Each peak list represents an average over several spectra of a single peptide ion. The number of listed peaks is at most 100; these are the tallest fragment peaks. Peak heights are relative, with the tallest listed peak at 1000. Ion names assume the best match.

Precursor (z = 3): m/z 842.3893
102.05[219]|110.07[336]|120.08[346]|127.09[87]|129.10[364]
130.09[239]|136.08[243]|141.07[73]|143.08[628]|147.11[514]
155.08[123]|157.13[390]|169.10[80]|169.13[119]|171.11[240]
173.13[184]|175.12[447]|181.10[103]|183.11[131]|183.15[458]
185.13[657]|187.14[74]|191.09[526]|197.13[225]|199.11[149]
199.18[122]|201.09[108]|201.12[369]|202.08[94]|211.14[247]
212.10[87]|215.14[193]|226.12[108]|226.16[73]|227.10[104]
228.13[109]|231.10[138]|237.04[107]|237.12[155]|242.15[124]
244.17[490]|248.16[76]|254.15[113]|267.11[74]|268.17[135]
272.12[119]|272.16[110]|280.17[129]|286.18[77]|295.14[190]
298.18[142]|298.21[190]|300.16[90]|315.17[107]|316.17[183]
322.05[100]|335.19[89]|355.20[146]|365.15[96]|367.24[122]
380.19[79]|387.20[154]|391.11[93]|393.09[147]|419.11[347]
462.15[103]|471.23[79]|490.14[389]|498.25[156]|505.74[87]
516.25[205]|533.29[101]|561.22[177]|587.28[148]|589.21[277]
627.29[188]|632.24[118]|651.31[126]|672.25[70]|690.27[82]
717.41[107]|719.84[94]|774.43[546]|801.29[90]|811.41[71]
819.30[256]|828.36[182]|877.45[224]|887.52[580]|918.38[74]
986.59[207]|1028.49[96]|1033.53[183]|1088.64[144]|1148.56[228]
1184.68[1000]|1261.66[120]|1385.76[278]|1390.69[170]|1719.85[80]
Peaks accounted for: {"102.05": "immonium E", "110.07": "immonium H", "129.10": "y1-H2O", "130.09": "y1-NH3", "136.08": "immonium Y", "147.11": "y1", "248.16": "y2", "335.19": "y3", "498.25": "y4", "627.29": "y5", "877.45": "y7", "1033.53": "y9", "1148.56": "y10", "1261.66": "y11", "1390.69": "y12", "1719.85": "y15"}
Interpretation: SSM[Oxidation]PGC[Carbamidomethyl]AVTEVEIDGVLHEYSTK
Confidence: highly likely, 85%
Next best: SSMP[Oxidation]GC[Carbamidomethyl]AVTEVEIDGVLHEYSTK (less likely, 5%)
PTMs: oxidation on M3 and carbamidomethylation on C6
Share of listed intensity explained: 17%
Bonds covered: 11 of 22
Source protein: DNA-directed RNA polymerase subunit alpha (rpoA, P0A7Z4)
Protein positions: 49-71
Species: Escherichia coli
Order taken from the database: S1-V8, T9-V11, G15-V16, L17-H18

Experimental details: Organism: Escherichia coli. Precursors were fragmented using HCD.